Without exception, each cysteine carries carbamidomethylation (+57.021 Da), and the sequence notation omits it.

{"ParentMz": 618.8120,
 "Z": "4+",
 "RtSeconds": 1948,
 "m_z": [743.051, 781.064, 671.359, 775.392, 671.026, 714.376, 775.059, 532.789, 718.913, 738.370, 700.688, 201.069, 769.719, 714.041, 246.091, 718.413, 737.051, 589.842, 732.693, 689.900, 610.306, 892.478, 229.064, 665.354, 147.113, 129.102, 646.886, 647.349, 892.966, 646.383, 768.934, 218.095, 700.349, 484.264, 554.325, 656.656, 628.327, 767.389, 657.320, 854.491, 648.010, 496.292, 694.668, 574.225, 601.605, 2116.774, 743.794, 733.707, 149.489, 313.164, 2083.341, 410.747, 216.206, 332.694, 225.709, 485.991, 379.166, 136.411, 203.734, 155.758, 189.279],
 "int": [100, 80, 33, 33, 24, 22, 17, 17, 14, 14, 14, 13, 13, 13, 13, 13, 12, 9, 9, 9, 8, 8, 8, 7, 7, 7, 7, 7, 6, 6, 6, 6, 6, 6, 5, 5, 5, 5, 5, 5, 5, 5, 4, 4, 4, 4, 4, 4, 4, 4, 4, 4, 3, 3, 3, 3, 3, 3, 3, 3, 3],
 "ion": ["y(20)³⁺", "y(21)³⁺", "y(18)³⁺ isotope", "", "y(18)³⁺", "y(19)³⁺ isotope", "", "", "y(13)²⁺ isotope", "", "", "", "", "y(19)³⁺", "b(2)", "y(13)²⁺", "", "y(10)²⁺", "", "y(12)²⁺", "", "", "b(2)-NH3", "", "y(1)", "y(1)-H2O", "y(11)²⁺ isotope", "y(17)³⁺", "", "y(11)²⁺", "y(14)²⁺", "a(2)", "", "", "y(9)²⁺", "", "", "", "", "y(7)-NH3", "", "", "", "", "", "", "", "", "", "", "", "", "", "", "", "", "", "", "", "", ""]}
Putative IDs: {"MNSEARSCTGSLAVHPRSRDIK": "99%"}
Precursor error: +2.7 ppm | Cleavages seen: 12 of 21 | Source protein: ATP-binding cassette sub-family F member 2 (LOC113499837, A0A7E5W7J7) | Protein positions: 63-84 | Precursor neutral mass: 2471.219 Da | Order taken from the database: R6-C8, V14-I21

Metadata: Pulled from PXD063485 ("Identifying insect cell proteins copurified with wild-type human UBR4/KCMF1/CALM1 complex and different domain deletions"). The sample analysed here came from Trichoplusia ni. The sample: strain: High Five cells; material: purified recombinant human UBR4/KCMF1/CALM1 complex with copurified insect proteins; extract: HisTrap affinity and size-exclusion purification. Protein digestion was performed with trypsin. MS instrument: Orbitrap Exploris 480 | fragmentation: HCD.